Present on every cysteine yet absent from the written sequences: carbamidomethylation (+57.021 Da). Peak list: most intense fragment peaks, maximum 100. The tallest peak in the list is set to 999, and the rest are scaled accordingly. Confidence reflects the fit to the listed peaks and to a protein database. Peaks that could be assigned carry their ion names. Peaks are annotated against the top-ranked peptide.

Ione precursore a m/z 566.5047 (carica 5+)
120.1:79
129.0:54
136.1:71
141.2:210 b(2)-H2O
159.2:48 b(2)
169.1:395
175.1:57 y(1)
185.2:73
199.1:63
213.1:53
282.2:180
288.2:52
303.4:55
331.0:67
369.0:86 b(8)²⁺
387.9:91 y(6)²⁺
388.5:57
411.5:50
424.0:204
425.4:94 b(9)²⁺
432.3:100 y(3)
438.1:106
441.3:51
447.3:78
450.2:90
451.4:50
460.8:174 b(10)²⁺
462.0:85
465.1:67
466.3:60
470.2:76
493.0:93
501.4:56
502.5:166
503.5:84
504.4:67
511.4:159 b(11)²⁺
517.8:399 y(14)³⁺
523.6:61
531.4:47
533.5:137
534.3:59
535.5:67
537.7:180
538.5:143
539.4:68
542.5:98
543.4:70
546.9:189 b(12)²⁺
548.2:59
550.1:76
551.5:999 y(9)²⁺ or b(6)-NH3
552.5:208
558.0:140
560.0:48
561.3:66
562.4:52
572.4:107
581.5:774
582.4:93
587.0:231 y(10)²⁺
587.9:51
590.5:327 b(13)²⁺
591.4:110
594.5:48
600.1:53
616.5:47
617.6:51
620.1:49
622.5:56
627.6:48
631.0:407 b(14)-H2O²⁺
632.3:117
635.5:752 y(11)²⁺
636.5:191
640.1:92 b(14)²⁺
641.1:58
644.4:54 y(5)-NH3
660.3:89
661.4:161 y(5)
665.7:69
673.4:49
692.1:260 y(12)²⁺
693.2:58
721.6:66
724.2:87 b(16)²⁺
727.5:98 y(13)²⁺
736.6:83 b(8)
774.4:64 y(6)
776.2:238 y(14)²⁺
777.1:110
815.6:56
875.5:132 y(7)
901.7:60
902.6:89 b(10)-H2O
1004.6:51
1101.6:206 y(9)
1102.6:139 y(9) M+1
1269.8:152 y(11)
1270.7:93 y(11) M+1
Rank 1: TGGSKHPAIATASVPALPAPETLNDEKR (near certain, 99%)
Mods: none
Elemental formula: C122H202N36O41
Calculated monoisotopic mass: 2827.4828 Da
Error: +1.5 ppm
Intensity explained: 49%
Bonds covered: 18 of 27
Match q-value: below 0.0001
From protein: Transmembrane protein (TGME49_311230, A0A125YPQ0)
Position in protein: 4511-4538

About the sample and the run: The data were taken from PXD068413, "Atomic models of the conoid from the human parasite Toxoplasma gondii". Sample source (organism): Toxoplasma gondii. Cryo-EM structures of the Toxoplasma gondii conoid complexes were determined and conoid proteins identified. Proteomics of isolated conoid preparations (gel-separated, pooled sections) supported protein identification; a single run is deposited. Enzymatic digestion was performed using trypsin. Instrument: Orbitrap Eclipse. Fragment tolerance: 0.5 m/z.